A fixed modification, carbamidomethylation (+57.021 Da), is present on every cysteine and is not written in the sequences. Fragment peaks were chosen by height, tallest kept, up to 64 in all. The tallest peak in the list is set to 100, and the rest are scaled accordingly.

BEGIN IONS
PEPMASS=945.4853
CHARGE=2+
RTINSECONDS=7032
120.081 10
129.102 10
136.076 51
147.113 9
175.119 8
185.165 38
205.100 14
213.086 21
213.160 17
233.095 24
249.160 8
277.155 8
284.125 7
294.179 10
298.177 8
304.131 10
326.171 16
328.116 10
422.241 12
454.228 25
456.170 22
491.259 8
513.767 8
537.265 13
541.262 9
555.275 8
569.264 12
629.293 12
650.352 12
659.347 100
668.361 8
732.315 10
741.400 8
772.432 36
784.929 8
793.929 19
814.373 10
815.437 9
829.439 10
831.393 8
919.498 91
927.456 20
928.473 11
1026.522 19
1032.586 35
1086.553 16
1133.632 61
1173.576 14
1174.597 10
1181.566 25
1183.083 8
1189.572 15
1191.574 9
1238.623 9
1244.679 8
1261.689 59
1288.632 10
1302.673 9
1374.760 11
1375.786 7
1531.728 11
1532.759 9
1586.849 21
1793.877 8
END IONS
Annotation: y7 at 659.347; y9 at 919.498; y11 at 1133.632; y12 at 1261.689; y8 at 772.432; y10 at 1032.586; int PDIQ at 454.228; b2 at 233.095; int PD at 213.086; y15 at 1586.849; y15^2 at 793.929; int PDI at 326.171; a2 at 205.100; b6 at 629.293; y13 at 1374.760; y16^2 at 829.439; imm(F) at 120.081; b3 at 304.131; int PDIQT at 555.275; int PDIQTI at 668.361; y15-H2O^2 at 784.929; y1 at 175.119; y5 at 491.259; int APD at 284.125
Top hit: TMAPDIQTIFLPAGTASR
Estimated confidence: 0.45
Other possibilities: TMAPDLQTIFLPAGTASR, 0.45
These differ only by I and L, which have the same mass.
Observed mass: 1888.956 Da

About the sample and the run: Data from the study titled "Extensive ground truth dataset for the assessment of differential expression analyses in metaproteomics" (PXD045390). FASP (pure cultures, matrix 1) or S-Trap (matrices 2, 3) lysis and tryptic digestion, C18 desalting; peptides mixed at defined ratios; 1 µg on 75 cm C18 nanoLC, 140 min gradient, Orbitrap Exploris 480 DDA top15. The enzyme used for digestion was trypsin. Setup: Orbitrap Exploris 480, HCD.